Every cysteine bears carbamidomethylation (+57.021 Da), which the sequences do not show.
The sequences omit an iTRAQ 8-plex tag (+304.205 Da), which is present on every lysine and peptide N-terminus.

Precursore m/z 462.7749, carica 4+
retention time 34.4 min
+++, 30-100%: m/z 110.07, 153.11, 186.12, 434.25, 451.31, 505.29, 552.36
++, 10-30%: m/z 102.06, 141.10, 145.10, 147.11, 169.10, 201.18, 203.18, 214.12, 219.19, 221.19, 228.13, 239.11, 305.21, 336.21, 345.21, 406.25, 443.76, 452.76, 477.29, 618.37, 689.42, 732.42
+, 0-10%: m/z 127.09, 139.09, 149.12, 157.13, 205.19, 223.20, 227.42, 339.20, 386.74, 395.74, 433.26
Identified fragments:
y(1) +K: 451.31
y(2) +T: 552.36
y(3) +H: 689.42
y(3)^2+: 345.21
y(4)^2+ +T: 395.74
y(5)^2+ +N: 452.76
b(1) +E: 434.25
b(2) +A: 505.29
b(3) +L: 618.37
b(4) +N: 732.42
y(3)-H2O^2+: 336.21
y(4)-H2O^2+: 386.74
y(5)-H2O^2+: 443.76
a(1): 406.25
a(2): 477.29
NV-CO internal: 186.12
NV internal: 214.12
LN internal: 228.13
Imm-E: 102.06
Imm-H: 110.07
cleaved tag: 305.21
Sequences that fit:
1) EALNVINTHTK (confident)
Chemical formula: C67[13C]14H138N22[15N]2O24; Explained intensity: 69%; Backbone bonds with an ion: 9 of 10; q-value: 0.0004; Precursor neutral mass: 1847.070 Da; Order not shown by the fragments: V5-I6

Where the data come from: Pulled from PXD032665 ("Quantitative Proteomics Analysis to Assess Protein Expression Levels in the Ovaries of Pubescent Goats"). Material from Capra hircus was analysed. The sample: strain: Anhui white goat; material: ovary; itraq mix: prepubertal and pubertal ovaries. The digesting enzyme was trypsin. Instrument for these spectra: Q Exactive HF.